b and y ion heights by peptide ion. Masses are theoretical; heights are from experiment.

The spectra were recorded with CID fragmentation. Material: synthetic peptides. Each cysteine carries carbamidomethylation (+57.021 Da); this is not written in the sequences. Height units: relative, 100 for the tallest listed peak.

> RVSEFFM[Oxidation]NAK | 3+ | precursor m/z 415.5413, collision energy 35
147.113  5 <y1>
172.108  1 <b3^2>
218.150  3 <y2>
236.629  3 <b4^2>
240.118  5 <y4^2>
256.177  5 <b2>
310.164  17 <b5^2>
313.652  45 <y5^2>
332.193  9 <y3>
343.209  6 <b3>
383.698  19 <b6^2>
387.186  62 <y6^2>
451.707  2 <y7^2>
457.215  10 <b7^2>
472.251  100 <b4>
479.228  61 <y4>
495.223  3 <y8^2>
514.237  6 <b8^2>
544.758  2 <y9^2>
549.755  16 <b9^2>
619.320  54 <b5>
626.297  82 <y5>
766.388  2 <b6>
773.365  7 <y6>
902.408  1 <y7>
913.424  1 <b7>
989.440  1 <y8>
1027.467  1 <b8>

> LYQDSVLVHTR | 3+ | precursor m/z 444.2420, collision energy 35
175.119  1 <y1>
207.116  1 <y3^2>
256.651  1 <y4^2>
276.167  2 <y2>
277.155  22 <b2>
313.193  3 <y5^2>
362.727  2 <y6^2>
405.213  4 <b3>
406.243  8 <y7^2>
413.226  8 <y3>
463.756  18 <y8^2>
512.294  5 <y4>
527.786  100 <y9^2>
528.280  48 <b9^2>
578.803  1 <b10^2>
607.272  1 <b5>
609.317  21 <y10^2>
625.378  4 <y5>
706.341  1 <b6>
724.446  1 <y6>
811.478  2 <y7>
819.425  1 <b7>
918.493  1 <b8>
926.505  1 <y8>

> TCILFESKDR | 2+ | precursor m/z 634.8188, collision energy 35
262.086  35 <b2>
290.146  6 <y2>
317.661  2 <y5^2>
375.170  37 <b3>
391.196  4 <y6^2>
418.241  8 <y3>
447.738  3 <y7^2>
488.254  19 <b4>
490.250  1 <b8^2>
504.280  22 <y8^2>
505.273  41 <y4>
584.295  18 <y9^2>
634.315  1 <y5>
764.365  5 <b6>
781.384  93 <y6>
851.397  2 <b7>
894.468  100 <y7>
979.492  2 <b8>
1007.552  56 <y8>
1094.519  24 <b9>

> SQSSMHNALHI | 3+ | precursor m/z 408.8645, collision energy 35
132.102  2 <y1>
216.098  16 <b2>
227.145  1 <y4^2>
269.161  1 <y2>
284.166  1 <y5^2>
303.130  1 <b3>
329.634  2 <b6^2>
352.696  3 <y6^2>
382.245  3 <y3>
386.656  2 <b7^2>
390.162  3 <b4>
418.216  1 <y7^2>
422.174  1 <b8^2>
453.282  2 <y4>
461.732  11 <y8^2>
478.716  1 <b9^2>
505.248  100 <y9^2>
521.202  2 <b5>
547.246  9 <b10^2>
567.325  3 <y5>
569.277  2 <y10^2>
658.261  1 <b6>
704.384  1 <y6>
835.424  1 <y7>
843.341  1 <b8>
956.425  1 <b9>

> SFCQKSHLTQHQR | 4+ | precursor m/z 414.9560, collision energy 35
152.092  1 <y2^2>
175.119  1 <y1>
190.103  1 <y4^3>
220.622  2 <y3^2>
223.786  1 <y5^3>
235.108  5 <b2>
261.480  1 <y6^3>
284.651  1 <y4^2>
292.466  1 <b7^3>
303.178  4 <y2>
307.167  1 <y7^3>
326.150  1 <b5^2>
330.160  1 <b8^3>
335.175  2 <y5^2>
336.177  2 <y8^3>
363.843  2 <b9^3>
369.666  1 <b6^2>
378.876  2 <y9^3>
391.717  7 <y6^2>
395.138  2 <b3>
406.529  12 <b10^3>
421.562  1 <y10^3>
438.195  1 <b7^2>
440.236  3 <y3>
460.246  4 <y7^2>
474.905  100 <y11^3>
494.902  3 <b12^3>
503.762  4 <y8^2>
523.197  1 <b4>
523.928  13 <y12^3>
545.261  1 <b9^2>
568.295  5 <y4>
609.290  2 <b10^2>
631.839  1 <y10^2>
651.292  1 <b5>
669.343  3 <y5>
677.820  1 <b11^2>
711.855  1 <y11^2>
738.324  1 <b6>
782.427  1 <y6>
875.383  1 <b7>
919.486  1 <y7>
988.467  1 <b8>

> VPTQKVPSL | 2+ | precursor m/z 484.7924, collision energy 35
197.128  4 <b2>
219.134  2 <y2>
272.179  1 <y5^2>
277.668  1 <b5^2>
298.176  2 <b3>
316.187  22 <y3>
327.203  2 <b6^2>
336.208  1 <y6^2>
375.729  2 <b7^2>
386.732  8 <y7^2>
415.255  2 <y4>
419.245  7 <b8^2>
426.235  13 <b4>
435.258  100 <y8^2>
543.350  7 <y5>
554.330  4 <b5>
653.398  17 <b6>
671.409  6 <y6>
750.451  1 <b7>
772.456  14 <y7>
837.483  1 <b8>
869.509  2 <y8>

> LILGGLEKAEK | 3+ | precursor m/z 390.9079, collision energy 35
147.113  1 <y1>
227.175  20 <b2>
238.147  1 <y4^2>
276.155  1 <y2>
340.259  1 <b3>
347.193  1 <y3>
412.766  1 <b8^2>
416.232  8 <y8^2>
448.284  1 <b9^2>
454.302  1 <b5>
472.774  100 <y9^2>
475.287  1 <y4>
512.805  1 <b10^2>
529.316  8 <y10^2>
567.386  1 <b6>
604.330  1 <y5>
696.429  1 <b7>
774.436  1 <y7>
824.524  1 <b8>
831.457  1 <y8>

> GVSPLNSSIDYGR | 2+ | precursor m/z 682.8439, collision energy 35
232.140  2 <y2>
244.129  2 <b3>
341.182  1 <b4>
395.204  7 <y3>
399.193  1 <y7^2>
454.266  2 <b5>
456.215  1 <y8^2>
510.231  8 <y4>
512.757  1 <y9^2>
561.283  100 <y10^2>
568.309  3 <b6>
604.799  65 <y11^2>
623.315  4 <y5>
654.333  4 <y12^2>
655.341  4 <b7>
710.347  8 <y6>
742.373  1 <b8>
797.379  11 <y7>
855.457  3 <b9>
911.422  10 <y8>
970.484  3 <b10>
1024.506  2 <y9>
1121.559  14 <y10>
1133.547  2 <b11>
1190.569  1 <b12>
1208.591  3 <y11>

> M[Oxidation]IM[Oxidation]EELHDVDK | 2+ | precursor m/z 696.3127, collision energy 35
261.127  15 <b2>
262.140  31 <y2>
361.208  36 <y3>
408.162  14 <b3>
428.214  1 <y7^2>
458.699  3 <b7^2>
476.235  63 <y4>
492.735  1 <y8^2>
516.212  5 <b8^2>
537.205  11 <b4>
565.746  2 <b9^2>
566.253  53 <y9^2>
613.294  73 <y5>
623.260  23 <b10^2>
666.247  45 <b5>
726.378  47 <y6>
779.331  19 <b6>
855.421  38 <y7>
916.390  40 <b7>
984.463  55 <y8>
1031.417  40 <b8>
1130.486  47 <b9>
1131.499  100 <y9>
1244.583  5 <y10>
1245.513  43 <b10>

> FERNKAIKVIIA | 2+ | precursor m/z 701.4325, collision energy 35
203.139  1 <y2>
277.118  1 <b2>
316.223  1 <y3>
364.257  1 <y7^2>
415.292  1 <y4>
428.305  1 <y8^2>
430.243  1 <b7^2>
433.219  1 <b3>
485.326  3 <y9^2>
494.290  6 <b8^2>
543.825  13 <b9^2>
547.262  1 <b4>
563.377  2 <y10^2>
600.367  53 <b10^2>
627.898  1 <y11^2>
656.471  5 <y6>
656.909  100 <b11^2>
675.357  2 <b5>
727.508  1 <y7>
746.394  2 <b6>
855.603  1 <y8>
859.478  9 <b7>
969.646  1 <y9>
987.573  5 <b8>
1086.642  3 <b9>
1125.747  1 <y10>
1199.726  1 <b10>